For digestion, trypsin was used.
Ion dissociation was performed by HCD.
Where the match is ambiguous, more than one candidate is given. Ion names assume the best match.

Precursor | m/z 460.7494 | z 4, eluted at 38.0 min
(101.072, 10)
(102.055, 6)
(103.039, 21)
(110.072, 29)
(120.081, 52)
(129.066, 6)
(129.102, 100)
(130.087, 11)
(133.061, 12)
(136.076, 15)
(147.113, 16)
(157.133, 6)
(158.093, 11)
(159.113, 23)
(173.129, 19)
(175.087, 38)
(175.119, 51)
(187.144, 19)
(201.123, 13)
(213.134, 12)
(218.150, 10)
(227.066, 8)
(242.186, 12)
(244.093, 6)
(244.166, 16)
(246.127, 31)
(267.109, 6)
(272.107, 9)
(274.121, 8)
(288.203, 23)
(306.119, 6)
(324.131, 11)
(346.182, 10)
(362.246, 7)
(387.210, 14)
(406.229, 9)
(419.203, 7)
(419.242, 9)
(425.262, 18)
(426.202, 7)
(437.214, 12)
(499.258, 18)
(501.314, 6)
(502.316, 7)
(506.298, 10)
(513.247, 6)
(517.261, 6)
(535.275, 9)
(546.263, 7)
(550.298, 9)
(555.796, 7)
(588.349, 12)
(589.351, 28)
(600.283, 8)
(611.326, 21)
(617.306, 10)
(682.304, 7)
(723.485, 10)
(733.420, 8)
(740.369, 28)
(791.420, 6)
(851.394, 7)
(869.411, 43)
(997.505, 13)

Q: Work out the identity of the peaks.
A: {"Imm-Q": 101.072, "Imm-E": 102.055, "Imm-H": 110.072, "y1-NH3": 158.093, "y1": 175.119, "y3(2+)": 213.134, "b2-NH3": 272.107, "y2": 288.203, "int GEH-H2O": 306.119, "int GEH": 324.131, "y3": 425.262, "y7-H2O(2+)": 426.202, "int GEHI": 437.214, "y8(2+)": 499.258, "b4-NH3": 513.247, "y9(2+)": 555.796, "b5-NH3": 600.283, "y5": 611.326, "b5": 617.306, "y6": 740.369, "y7-H2O": 851.394, "y7": 869.411, "y8": 997.505}

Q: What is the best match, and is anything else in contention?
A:
1. KC(+57.02)IQSILKEEGEHIR - high

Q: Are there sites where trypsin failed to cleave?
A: missed=2; after K1 and K8.